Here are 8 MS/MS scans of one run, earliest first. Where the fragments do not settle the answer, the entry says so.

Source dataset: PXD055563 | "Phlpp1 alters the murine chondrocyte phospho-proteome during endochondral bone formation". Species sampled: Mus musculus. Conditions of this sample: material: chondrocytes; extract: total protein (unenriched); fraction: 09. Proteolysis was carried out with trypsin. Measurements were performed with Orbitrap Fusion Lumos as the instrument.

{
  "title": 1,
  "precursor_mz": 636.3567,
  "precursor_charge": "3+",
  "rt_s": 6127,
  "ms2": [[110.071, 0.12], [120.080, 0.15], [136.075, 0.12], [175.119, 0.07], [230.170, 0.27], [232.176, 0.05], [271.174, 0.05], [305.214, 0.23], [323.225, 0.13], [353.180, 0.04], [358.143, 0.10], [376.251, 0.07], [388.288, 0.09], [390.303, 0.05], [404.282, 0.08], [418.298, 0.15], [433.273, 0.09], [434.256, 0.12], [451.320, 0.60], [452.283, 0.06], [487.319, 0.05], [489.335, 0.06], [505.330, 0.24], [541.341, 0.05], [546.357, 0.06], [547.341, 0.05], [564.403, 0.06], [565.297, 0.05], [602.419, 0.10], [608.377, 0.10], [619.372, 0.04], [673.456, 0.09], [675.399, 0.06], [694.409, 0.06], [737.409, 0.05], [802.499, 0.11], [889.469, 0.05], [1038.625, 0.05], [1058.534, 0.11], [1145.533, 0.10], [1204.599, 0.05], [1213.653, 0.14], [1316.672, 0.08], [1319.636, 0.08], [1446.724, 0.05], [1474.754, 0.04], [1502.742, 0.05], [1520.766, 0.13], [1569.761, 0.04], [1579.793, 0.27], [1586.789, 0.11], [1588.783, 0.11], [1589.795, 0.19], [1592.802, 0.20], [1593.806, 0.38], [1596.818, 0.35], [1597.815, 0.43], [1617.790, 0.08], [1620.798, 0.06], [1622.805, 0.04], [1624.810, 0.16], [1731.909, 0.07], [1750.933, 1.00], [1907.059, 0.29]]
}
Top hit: [TMTpro]-ELFPVQMEGVK[TMTpro] with a sodium ion in place of a proton (+21.982 Da) (unlocalised)
Conf.: about even
Other possibilities: -
Marked peaks:
| m/z | ion |
|---|---|
| 120.080 | imm. F |
| 305.214 | tag ion |
| 434.256 | b1 |
| 451.320 | y1 |
| 547.341 | b2 |
| 694.409 | b3 |
| 737.409 | y10²⁺ |
| 889.469 | y5 |
| 1213.653 | y8 |
| 1907.059 | p |

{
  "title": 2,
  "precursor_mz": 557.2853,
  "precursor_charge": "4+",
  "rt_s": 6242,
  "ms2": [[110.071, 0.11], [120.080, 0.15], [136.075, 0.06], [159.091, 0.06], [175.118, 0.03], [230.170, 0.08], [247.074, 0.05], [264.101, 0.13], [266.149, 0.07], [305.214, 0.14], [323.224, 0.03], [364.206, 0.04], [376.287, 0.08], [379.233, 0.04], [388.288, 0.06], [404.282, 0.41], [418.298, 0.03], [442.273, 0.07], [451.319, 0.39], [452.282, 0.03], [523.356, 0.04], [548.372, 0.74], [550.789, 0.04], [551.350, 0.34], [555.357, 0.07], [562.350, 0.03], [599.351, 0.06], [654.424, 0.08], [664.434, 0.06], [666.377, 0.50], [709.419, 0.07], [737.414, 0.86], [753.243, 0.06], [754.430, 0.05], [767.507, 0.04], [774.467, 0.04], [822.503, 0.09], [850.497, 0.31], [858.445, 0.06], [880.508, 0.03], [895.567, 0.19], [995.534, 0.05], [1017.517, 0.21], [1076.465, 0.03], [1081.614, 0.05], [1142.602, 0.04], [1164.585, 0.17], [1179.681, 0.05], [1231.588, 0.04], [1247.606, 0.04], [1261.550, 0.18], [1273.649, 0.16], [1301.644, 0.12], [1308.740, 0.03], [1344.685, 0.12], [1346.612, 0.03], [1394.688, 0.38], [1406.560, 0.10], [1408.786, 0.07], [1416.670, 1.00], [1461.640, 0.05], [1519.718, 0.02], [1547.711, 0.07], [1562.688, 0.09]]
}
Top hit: [TMTpro]-VFITDDFHDMMPK[TMTpro], carrying a sodium ion in place of a proton (+21.982 Da) at an undetermined site
Conf.: highly likely
Other possibilities: -
Source protein: Endoplasmin (Hsp90b1, P08113) | Location: 416-428 | Species: Mus musculus
Marked peaks:
| m/z | ion |
|---|---|
| 110.071 | imm. H |
| 120.080 | imm. F |
| 305.214 | tag ion |
| 376.287 | a1 |
| 404.282 | b1 |
| 451.319 | y1 |
| 523.356 | a2 |
| 548.372 | y2 |
| 551.350 | b2 |
| 664.434 | b3 |
| 880.508 | b5 |
| 995.534 | b6 |
| 1142.602 | b7 |
| 1231.588 | y7 |
| 1346.612 | y8 |
| 1416.670 | b9 |
| 1461.640 | y9 |
| 1519.718 | a10 |
| 1547.711 | b10 |
| 1562.688 | y10 |

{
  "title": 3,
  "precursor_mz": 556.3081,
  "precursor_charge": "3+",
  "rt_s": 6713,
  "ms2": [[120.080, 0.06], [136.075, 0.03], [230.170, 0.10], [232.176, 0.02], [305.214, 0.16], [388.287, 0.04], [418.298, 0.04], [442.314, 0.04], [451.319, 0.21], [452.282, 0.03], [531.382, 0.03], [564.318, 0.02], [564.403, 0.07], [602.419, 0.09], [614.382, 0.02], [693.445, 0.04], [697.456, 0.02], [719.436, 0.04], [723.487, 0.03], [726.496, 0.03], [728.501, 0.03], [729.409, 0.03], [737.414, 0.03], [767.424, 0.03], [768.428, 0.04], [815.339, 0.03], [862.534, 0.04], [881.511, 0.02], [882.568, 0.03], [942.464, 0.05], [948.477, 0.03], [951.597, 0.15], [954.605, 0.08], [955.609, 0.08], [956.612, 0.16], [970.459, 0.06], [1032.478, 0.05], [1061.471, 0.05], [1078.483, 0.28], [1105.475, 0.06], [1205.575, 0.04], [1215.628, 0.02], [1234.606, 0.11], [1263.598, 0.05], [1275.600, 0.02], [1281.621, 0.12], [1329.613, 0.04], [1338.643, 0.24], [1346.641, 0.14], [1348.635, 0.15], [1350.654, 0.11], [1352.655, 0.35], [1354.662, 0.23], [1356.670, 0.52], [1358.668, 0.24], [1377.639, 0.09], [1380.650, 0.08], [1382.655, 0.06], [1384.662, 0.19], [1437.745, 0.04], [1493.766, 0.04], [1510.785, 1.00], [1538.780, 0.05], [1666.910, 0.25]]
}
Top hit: none found

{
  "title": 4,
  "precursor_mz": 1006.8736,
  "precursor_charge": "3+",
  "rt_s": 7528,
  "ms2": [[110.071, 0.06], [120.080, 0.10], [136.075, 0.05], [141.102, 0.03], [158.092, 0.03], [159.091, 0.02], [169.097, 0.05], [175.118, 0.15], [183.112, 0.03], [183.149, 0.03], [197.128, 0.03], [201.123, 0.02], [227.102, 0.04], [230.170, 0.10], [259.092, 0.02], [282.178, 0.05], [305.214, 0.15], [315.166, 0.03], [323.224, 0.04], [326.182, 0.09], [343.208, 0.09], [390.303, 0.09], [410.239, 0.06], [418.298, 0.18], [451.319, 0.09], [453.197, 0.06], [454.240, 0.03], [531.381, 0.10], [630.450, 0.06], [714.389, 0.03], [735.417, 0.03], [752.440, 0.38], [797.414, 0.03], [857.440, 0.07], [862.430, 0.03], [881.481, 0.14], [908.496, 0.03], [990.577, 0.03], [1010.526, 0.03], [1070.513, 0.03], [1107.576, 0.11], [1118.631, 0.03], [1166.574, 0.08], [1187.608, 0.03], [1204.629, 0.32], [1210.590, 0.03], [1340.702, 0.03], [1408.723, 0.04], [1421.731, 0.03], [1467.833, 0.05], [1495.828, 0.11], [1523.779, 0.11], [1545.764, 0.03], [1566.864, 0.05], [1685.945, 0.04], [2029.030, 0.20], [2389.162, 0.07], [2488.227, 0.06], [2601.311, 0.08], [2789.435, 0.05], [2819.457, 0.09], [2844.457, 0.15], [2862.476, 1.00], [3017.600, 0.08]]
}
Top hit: none found

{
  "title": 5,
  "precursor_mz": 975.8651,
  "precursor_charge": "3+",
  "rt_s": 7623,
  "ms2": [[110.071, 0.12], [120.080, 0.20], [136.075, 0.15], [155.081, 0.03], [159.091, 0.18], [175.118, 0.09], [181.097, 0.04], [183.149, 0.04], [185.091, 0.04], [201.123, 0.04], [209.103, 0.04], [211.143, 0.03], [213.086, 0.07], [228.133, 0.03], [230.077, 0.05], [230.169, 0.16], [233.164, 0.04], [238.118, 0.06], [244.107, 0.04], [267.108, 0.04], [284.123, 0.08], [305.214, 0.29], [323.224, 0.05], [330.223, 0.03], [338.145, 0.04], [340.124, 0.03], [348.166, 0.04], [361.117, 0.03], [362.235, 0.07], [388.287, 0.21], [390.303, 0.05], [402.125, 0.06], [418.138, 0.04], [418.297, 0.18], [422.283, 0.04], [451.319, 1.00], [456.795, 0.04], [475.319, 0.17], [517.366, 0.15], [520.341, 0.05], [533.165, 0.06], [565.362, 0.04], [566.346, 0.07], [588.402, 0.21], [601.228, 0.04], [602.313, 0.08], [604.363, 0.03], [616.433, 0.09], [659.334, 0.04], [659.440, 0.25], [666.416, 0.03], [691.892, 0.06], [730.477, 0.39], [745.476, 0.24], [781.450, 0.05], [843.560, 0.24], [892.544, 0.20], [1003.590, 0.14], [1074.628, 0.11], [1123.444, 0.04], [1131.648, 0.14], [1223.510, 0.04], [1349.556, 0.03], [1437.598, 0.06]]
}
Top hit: [TMTpro]-GLIAAIC[Carbamidomethyl]AGPTALLAHEVGFGC[Trioxidation]K[TMTpro]
Conf.: highly likely
Other possibilities: -
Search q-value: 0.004 | Source protein: Parkinson disease protein 7 homolog (Park7, Q99LX0) | Location: 100-122 | Species: Mus musculus
Marked peaks:
| m/z | ion |
|---|---|
| 110.071 | imm. H |
| 120.080 | imm. F |
| 155.081 | internal GP |
| 209.103 | internal AH |
| 267.108 | internal HE |
| 305.214 | tag ion |
| 338.145 | internal AHE |
| 362.235 | b1 |
| 451.319 | y1 |
| 475.319 | b2 |
| 588.402 | b3 |
| 602.313 | y2 |
| 659.334 | y3 |
| 659.440 | b4 |
| 730.477 | b5 |
| 843.560 | b6 |
| 1003.590 | b7 |
| 1074.628 | b8 |
| 1131.648 | b9 |

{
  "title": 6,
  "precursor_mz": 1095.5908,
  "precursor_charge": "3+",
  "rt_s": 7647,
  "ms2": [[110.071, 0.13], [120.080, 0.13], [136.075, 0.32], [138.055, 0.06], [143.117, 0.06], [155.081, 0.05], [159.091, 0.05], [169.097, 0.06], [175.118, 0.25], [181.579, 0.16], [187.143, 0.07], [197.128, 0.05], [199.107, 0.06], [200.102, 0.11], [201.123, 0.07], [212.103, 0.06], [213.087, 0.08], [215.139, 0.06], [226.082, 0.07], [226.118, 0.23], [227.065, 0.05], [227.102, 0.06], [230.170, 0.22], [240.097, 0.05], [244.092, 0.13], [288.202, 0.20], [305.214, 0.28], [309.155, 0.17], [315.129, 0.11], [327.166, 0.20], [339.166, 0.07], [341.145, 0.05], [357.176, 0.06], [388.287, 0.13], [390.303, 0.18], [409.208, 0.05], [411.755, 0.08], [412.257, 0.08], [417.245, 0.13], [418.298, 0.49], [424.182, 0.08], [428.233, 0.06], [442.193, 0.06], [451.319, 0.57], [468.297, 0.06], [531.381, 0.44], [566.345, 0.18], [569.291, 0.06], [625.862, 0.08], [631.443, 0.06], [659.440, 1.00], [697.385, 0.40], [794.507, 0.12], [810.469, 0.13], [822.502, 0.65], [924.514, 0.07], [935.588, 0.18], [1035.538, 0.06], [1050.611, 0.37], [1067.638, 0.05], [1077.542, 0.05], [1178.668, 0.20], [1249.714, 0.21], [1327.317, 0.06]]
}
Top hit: [TMTpro]-LLQYLDQAVAQDPQTLEQNIMDK[TMTpro] via the M+2 peak
Conf.: almost certain
Other possibilities: -
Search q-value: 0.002
Marked peaks:
| m/z | ion |
|---|---|
| 136.075 | imm. Y |
| 187.143 | internal TL-CO |
| 197.128 | internal TL-H2O |
| 200.102 | internal QA |
| 213.087 | internal DP |
| 215.139 | internal TL |
| 226.118 | internal PQ |
| 244.092 | internal DQ |
| 305.214 | tag ion |
| 309.155 | internal PQT-H2O |
| 315.129 | internal DQA |
| 327.166 | internal PQT |
| 341.145 | internal QDP |
| 357.176 | internal LDQ |
| 390.303 | a1 |
| 418.298 | b1 |
| 442.193 | internal DPQT |
| 451.319 | y1 |
| 531.381 | b2 |
| 566.345 | y2 |
| 569.291 | internal PQTLE |
| 631.443 | a3 |
| 659.440 | b3 |
| 697.385 | y3 |
| 794.507 | a4 |
| 810.469 | y4 |
| 822.502 | b4 |
| 924.514 | y5 |
| 935.588 | b5 |
| 1035.538 | y6-NH3 |
| 1050.611 | b6 |
| 1178.668 | b7 |
| 1249.714 | b8 |

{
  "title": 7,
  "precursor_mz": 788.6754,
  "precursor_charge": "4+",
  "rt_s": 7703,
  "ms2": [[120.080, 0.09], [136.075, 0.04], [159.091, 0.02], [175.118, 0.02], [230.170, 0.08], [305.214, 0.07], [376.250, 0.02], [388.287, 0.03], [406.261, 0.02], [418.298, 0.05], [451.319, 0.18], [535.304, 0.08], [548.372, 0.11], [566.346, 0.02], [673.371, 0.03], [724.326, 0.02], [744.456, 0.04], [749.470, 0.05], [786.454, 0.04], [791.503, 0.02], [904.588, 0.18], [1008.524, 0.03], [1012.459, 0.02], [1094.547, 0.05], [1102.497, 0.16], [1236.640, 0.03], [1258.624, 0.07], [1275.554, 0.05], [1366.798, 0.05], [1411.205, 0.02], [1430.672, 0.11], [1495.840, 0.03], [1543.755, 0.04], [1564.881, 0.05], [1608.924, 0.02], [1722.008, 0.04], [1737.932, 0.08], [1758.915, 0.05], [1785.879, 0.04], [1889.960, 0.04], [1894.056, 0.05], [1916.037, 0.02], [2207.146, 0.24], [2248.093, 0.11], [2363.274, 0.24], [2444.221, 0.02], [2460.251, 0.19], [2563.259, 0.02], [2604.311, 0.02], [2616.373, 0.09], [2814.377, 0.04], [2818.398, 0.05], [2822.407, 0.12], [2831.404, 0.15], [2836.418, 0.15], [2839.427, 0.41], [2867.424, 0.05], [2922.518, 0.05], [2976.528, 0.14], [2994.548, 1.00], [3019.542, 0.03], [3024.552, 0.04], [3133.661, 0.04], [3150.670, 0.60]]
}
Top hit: [TMTpro]-TEPATGFIDGDLIESFLDISRPK[TMTpro] plus a sodium ion in place of a proton (+21.982 Da), site not determined
Conf.: highly likely
Other possibilities: -
Source protein: DNA damage-binding protein 1 (Ddb1, Q3U1J4) | Location: 1082-1104 | Species: Mus musculus
Marked peaks:
| m/z | ion |
|---|---|
| 120.080 | imm. F |
| 305.214 | tag ion |
| 406.261 | b1 |
| 451.319 | y1 |
| 535.304 | b2 |
| 548.372 | y2 |
| 791.503 | y4 |
| 904.588 | y5 |
| 1008.524 | b7 |
| 1258.624 | b9 |
| 1366.798 | y9 |
| 1430.672 | b11 |
| 1495.840 | y10 |
| 1543.755 | b12 |
| 1608.924 | y11 |
| 1722.008 | y12 |
| 1785.879 | b14 |
| 1894.056 | y14 |
| 2248.093 | b18 |
| 2604.311 | b21 |

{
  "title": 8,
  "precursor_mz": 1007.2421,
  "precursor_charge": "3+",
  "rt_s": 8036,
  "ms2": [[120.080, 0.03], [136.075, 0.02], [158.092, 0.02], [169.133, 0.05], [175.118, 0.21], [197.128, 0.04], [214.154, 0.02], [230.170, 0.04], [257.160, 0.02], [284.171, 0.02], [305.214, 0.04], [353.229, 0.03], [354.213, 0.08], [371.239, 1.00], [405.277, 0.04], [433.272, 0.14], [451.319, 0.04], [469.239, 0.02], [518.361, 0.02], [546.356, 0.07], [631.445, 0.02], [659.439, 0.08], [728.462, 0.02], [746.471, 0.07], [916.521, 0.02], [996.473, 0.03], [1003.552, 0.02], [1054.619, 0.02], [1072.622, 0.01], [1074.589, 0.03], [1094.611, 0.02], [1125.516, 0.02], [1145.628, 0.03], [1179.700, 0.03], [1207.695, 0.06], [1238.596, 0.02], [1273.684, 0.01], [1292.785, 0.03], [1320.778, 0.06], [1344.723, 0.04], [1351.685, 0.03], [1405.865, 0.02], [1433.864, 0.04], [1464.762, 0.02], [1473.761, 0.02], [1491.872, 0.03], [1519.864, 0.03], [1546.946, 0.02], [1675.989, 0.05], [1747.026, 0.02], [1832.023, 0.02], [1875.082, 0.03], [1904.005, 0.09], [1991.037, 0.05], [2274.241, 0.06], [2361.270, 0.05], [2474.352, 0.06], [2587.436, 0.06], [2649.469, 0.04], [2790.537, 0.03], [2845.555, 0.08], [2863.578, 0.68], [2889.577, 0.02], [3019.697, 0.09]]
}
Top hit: unassigned